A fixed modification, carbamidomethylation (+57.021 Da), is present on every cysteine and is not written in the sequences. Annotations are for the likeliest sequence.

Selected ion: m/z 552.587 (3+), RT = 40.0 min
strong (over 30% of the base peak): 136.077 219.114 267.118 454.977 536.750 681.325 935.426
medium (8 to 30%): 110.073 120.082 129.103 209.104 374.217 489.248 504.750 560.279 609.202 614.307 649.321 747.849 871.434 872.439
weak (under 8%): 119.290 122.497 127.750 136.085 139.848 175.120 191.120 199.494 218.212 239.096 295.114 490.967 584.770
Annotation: 219.114 internal AF, 267.118 a2+, 136.077 imm(Y), 681.325 y12++, 536.750 y9++, 935.426 y8+, 374.217 y3+, 649.321 y12-CH4SO++, 560.279 y5+, 110.073 imm(H), 872.439 y8-CH4SO+ isotope, 871.434 y8-CH4SO+, 120.082 imm(F), 489.248 y4+, 504.750 y9-CH4SO++, 209.104 internal AH, 295.114 b2+, 191.120 internal AF-CO, 175.120 y1+
Peptide call: YMAFAHDLM[Oxidation]ADAQR [0.99]
Mods: oxidation on M9
Elemental formula: C71H106N20O22S2
Monoisotopic mass: 1654.7232 Da
Backbone bonds with an ion: 7 of 13
Protein's organism: Homo sapiens
Neutral mass: 1654.739 Da
Stretches of unproven order: Y1-M2, A3-A5, D7-M9, A12-Q13

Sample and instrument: The specimen is from Homo sapiens. enzyme=trypsin. Ion dissociation was performed by HCD.